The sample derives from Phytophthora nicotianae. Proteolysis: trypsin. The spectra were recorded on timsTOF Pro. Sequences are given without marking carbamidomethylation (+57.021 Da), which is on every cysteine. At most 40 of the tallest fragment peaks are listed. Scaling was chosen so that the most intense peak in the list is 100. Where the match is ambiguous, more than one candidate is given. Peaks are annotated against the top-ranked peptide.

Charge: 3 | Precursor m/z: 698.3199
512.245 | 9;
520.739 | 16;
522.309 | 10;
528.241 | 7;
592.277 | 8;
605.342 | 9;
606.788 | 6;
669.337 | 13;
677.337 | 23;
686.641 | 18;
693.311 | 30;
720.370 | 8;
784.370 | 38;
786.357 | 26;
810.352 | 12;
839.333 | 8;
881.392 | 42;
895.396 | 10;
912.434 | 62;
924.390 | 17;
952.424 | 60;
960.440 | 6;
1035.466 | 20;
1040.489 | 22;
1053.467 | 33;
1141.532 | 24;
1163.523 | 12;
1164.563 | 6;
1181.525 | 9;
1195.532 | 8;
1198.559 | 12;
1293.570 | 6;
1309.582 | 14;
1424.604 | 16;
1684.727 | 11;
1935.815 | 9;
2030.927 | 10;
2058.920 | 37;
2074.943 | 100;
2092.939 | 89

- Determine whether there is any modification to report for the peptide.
  Yes. Present: oxidation on M2 and oxidation on M13.

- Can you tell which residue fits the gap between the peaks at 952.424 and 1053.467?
  The gap equals 101.043 and corresponds to threonine (T), which has a residue mass of 101.048.

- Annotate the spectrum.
  - y4, 522.309
- y5, 669.337
- y6, 784.370
- y7, 912.434
- y8, 1040.489
- y8++, 520.739
- y9, 1141.532
- y10++, 606.788
- b6, 810.352
- b7, 881.392
- b8, 952.424
- b9, 1053.467
- b10, 1181.525
- b11, 1309.582
- b12, 1424.604
- b14, 1684.727
- b15++, 924.390
- y5-CH4SO, 605.342
- y6-CH4SO, 720.370
- y7-NH3, 895.396
- y10-NH3, 1195.532
- b9-H2O, 1035.466
- b10-H2O, 1163.523
- precursor, 2092.939

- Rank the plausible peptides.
  1. IM(ox)RDDYAATQQDM(ox)LYAR (confident)